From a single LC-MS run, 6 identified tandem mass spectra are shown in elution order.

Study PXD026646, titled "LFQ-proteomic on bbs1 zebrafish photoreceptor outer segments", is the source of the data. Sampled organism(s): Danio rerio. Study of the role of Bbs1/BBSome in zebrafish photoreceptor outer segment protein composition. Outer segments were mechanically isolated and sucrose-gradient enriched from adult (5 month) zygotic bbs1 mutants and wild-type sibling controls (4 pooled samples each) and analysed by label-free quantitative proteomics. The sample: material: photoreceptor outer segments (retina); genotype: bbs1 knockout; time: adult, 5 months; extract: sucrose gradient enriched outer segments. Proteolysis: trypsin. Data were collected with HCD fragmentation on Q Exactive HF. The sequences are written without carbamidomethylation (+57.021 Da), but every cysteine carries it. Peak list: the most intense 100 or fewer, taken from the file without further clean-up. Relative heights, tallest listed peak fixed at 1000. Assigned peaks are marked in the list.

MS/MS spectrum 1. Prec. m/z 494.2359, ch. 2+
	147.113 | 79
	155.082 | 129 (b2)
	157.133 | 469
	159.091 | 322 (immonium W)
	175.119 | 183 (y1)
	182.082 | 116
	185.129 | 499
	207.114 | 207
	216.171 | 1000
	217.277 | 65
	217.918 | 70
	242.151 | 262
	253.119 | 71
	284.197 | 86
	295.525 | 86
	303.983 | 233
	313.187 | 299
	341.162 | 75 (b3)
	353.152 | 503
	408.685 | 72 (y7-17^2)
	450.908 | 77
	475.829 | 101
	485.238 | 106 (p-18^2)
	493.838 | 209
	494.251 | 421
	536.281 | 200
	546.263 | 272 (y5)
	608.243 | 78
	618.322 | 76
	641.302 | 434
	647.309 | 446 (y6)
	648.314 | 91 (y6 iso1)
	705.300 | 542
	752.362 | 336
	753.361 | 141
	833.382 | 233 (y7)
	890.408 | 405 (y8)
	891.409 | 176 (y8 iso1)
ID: PGWTGANER
Reliability: 0.99
Calculated mass: 986.4570 Da | Bond coverage: 5 of 8

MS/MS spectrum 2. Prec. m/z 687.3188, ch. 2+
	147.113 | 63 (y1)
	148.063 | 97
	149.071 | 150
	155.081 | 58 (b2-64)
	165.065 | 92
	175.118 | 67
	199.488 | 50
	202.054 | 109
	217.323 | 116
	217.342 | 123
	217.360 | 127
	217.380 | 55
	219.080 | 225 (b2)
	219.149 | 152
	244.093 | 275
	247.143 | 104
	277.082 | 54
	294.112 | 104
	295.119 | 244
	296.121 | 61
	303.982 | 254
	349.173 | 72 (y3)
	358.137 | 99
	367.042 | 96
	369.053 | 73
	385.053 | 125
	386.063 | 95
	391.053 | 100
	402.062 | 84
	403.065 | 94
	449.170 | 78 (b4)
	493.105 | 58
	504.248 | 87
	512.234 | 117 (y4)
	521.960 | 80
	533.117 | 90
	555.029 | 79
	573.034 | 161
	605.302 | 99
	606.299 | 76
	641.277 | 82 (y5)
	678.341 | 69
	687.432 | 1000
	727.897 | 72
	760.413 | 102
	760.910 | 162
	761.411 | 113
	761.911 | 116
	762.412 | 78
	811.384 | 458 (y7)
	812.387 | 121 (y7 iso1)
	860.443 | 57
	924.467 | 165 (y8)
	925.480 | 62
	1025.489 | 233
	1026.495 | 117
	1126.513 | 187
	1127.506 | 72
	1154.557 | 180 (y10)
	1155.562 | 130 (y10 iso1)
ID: AM[+15.9949]ETLGIEYSDK via the M+1 peak
Reliability: 0.99
Calculated mass: 1371.6228 Da | Bond coverage: 7 of 11

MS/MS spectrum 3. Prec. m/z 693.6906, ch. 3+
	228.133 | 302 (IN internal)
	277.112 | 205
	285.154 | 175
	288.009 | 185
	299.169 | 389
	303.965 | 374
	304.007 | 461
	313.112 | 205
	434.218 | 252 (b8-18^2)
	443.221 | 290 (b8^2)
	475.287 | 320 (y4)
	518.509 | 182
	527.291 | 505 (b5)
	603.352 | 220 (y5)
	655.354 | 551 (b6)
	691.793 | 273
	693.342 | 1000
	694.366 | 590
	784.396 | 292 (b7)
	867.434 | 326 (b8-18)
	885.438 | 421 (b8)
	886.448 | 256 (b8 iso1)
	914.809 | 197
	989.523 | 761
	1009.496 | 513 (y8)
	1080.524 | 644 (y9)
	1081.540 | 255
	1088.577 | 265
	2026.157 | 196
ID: RVEAAQETLADYQQTINK via the M+1 peak
Reliability: 0.90
Calculated mass: 2077.0440 Da | Bond coverage: 8 of 17

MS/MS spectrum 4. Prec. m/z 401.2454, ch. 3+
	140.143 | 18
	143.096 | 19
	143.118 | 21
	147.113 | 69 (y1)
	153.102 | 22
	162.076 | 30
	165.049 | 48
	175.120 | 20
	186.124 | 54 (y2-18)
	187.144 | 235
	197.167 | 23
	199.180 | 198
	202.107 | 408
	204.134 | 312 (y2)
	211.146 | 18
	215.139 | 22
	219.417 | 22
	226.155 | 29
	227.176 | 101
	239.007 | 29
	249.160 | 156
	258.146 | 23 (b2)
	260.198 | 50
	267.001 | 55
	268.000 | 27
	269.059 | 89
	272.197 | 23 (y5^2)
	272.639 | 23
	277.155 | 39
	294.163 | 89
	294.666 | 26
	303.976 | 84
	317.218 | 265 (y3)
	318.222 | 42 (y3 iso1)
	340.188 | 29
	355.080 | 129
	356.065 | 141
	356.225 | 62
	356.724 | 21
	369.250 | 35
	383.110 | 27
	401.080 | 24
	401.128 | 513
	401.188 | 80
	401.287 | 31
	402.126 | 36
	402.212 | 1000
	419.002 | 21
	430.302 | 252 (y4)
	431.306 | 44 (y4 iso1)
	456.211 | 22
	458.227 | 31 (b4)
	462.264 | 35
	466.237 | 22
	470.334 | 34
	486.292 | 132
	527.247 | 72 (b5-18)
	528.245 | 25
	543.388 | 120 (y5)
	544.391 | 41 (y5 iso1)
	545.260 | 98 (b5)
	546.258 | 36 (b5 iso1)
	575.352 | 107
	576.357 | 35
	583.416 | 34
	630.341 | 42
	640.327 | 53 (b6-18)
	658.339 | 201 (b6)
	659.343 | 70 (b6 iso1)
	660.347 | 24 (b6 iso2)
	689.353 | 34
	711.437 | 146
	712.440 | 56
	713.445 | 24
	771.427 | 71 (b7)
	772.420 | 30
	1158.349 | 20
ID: KEEASLIILGK via the M+1 peak
Reliability: 0.99
Calculated mass: 1199.7125 Da | Bond coverage: 8 of 10

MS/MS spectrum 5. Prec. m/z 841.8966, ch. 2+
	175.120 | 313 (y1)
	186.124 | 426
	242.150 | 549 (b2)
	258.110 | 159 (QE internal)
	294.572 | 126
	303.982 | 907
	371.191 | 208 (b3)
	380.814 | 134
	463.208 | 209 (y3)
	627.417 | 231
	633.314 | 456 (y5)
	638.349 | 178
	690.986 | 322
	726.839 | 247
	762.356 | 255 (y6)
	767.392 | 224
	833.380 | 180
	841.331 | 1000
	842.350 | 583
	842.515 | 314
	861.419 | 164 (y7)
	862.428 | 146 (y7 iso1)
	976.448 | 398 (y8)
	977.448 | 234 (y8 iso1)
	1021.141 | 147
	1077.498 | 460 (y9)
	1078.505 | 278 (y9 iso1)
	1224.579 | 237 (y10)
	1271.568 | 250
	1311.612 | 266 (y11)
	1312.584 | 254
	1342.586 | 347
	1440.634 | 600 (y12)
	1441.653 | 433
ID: IQESFTDVEGLCQR via the M+1 peak
Reliability: 0.99
Calculated mass: 1680.7777 Da | Bond coverage: 10 of 13

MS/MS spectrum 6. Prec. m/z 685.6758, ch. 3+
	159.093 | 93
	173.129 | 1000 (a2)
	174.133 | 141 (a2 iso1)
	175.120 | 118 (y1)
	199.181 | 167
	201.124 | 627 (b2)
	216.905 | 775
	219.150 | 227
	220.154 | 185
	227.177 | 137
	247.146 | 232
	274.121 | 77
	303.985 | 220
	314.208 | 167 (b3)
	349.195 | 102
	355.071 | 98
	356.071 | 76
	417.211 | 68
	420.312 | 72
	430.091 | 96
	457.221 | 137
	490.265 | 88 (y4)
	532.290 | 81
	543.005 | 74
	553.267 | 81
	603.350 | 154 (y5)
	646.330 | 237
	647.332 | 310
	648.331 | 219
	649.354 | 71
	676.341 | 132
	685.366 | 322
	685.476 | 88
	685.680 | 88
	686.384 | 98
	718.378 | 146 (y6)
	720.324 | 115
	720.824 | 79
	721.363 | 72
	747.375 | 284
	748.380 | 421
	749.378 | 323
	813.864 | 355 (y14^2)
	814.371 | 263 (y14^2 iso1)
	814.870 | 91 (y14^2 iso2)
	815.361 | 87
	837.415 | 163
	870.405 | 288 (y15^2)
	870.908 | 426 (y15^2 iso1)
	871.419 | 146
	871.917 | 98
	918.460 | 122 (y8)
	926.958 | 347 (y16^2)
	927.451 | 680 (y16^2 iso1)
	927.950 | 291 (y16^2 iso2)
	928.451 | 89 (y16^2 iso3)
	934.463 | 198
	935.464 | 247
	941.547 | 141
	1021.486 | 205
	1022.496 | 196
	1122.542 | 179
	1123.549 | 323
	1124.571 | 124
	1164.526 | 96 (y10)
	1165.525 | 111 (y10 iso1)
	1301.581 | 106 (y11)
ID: TVILSTHHMDEADLLSDR via the M+2 peak
Reliability: 0.99
Calculated mass: 2051.9946 Da | Bond coverage: 10 of 17